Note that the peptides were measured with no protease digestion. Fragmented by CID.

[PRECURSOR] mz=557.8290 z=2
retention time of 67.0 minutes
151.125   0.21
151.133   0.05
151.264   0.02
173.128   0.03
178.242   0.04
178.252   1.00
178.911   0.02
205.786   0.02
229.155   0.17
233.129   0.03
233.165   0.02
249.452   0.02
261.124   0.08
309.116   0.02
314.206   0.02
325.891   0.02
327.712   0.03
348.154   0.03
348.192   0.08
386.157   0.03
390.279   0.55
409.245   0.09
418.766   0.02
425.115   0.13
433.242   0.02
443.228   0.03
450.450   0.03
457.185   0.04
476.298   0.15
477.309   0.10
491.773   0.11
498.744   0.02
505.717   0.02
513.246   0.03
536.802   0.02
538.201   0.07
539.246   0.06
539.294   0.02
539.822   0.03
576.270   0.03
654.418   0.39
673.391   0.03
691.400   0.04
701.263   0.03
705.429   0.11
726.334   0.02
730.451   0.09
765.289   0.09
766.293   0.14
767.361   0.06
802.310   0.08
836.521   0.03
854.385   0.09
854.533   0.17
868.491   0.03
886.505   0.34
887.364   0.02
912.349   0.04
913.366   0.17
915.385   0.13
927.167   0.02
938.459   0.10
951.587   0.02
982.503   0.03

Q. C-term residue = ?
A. L/I, leucine or isoleucine.

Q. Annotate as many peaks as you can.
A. 654.418 (y(6)+) | 886.505 (b(8)+) | 854.533 (y(8)+) | 229.155 (y(2)+) | 476.298 (y(9)++) | 261.124 (b(2)+) | 443.228 (b(4)-H2O+) | 327.712 (y(6)++) | 348.154 (b(3)+) | 836.521 (y(8)-H2O+) | 868.491 (b(8)-H2O+) | 233.129 (a(2)+) | 418.766 (y(8)-H2O++) | 951.587 (y(9)+)

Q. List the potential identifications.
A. YPSLPKSLPL
Confidence: firm, 99%
Alternative assignments: none close

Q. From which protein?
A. Signal-induced proliferation-associated 1-like protein 1 (SIPA1L1, O43166), residues 1619 to 1628.

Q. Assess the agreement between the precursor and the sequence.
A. Theoretical m/z 557.8290; mass error 0.0 ppm.

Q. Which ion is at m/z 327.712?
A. mz=327.712; ion=y(6)++; description=the last 6 residues (PKSLPL), charge 2+

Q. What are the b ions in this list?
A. b2, b3 and b8.